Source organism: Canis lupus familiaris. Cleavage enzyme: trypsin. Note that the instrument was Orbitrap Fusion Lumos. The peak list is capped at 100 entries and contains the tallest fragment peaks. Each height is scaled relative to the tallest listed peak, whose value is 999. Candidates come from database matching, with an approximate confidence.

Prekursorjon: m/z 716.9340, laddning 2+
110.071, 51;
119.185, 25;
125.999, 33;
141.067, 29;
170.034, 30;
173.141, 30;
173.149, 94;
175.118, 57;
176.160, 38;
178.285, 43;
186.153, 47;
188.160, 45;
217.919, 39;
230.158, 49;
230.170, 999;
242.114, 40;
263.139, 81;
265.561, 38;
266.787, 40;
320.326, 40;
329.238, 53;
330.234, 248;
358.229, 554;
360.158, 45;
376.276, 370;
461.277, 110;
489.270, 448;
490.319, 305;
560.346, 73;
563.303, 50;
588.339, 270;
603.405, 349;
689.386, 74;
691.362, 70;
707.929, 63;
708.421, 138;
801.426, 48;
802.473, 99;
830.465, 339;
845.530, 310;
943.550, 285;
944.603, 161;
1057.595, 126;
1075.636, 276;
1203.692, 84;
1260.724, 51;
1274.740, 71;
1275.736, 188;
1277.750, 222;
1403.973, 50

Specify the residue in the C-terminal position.
Lysine, i.e. K.

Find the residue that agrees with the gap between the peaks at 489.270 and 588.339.
The gap is 99.069, which matches valine (V), residue mass 99.068.

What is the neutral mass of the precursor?
Multiplying (m/z − 1.00728) by 2 gives a neutral mass of 1431.853 Da.

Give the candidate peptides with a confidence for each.
1. [TMT6plex]-QMVEILNK[TMT6plex] (0.99)

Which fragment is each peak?
376.276 y1
490.319 y2
603.405 y3
845.530 y5
944.603 y6
1075.636 y7
358.229 b1
489.270 b2
588.339 b3
830.465 b5
943.550 b6
1057.595 b7
330.234 a1
461.277 a2
560.346 a3
802.473 a5
707.929 prec-H2O(2+)
708.421 prec-NH3(2+)
360.158 internal MVE
230.170 intact tag